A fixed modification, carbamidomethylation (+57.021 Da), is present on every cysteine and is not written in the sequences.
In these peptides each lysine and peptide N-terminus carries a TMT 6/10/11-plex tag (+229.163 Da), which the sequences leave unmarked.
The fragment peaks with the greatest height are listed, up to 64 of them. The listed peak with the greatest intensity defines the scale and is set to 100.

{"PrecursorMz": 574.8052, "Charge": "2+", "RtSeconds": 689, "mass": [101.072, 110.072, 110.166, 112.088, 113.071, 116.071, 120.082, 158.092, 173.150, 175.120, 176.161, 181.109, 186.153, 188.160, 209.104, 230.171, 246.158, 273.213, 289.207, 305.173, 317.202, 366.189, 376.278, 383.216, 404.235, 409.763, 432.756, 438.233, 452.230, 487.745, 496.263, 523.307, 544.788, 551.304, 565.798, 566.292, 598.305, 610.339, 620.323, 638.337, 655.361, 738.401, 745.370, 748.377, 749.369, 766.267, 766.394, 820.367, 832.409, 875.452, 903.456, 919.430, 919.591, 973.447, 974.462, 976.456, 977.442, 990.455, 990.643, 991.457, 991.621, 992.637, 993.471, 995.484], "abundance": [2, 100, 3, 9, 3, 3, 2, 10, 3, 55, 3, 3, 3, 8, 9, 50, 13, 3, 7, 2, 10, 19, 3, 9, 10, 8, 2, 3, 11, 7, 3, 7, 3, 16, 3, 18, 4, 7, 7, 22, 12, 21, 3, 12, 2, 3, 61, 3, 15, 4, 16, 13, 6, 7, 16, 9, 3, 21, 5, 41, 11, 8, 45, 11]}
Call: SSFSQHAR
Confidence in the match: confident, 99%
Formula: C46[13C]4H78N15[15N]O15; Backbone bonds with an ion: 7 of 7; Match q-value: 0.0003; From protein: Prelamin-A/C (LMNA, P02545); Residues: 428-435; Order not fixed by the main ion series: none
Peak annotations:
| m/z | ion |
|---|---|
| 101.072 | imm Q |
| 110.072 | imm H |
| 112.088 | imm R-NH3 |
| 120.082 | imm F |
| 158.092 | y1-NH3 |
| 175.120 | y1 |
| 181.109 | int. HA-CO |
| 209.104 | int. HA |
| 230.171 | intact tag |
| 246.158 | y2 |
| 289.207 | a1 |
| 317.202 | b1 |
| 366.189 | y3-NH3 |
| 383.216 | y3 |
| 404.235 | b2 |
| 452.230 | b6++ |
| 487.745 | b7++ |
| 523.307 | a3 |
| 551.304 | b3 |
| 565.798 | precursor-H2O++ |
| 566.292 | precursor-NH3++ |
| 598.305 | y5 |
| 610.339 | a4 |
| 620.323 | b4-H2O |
| 638.337 | b4 |
| 738.401 | a5 |
| 745.370 | y6 |
| 748.377 | b5-H2O |
| 749.369 | b5-NH3 |
| 766.394 | b5 |
| 832.409 | y7 |
| 903.456 | b6 |

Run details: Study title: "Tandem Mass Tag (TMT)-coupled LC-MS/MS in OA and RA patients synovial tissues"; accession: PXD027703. The sample derives from Homo sapiens. The sample: run type: fraction series; material: synovial tissue; mixed groups: rheumatoid arthritis pools and osteoarthritis pools; extract: high pH reversed-phase peptide fraction. Digestion protease: trypsin. Instrument: Q Exactive; fragmentation: HCD.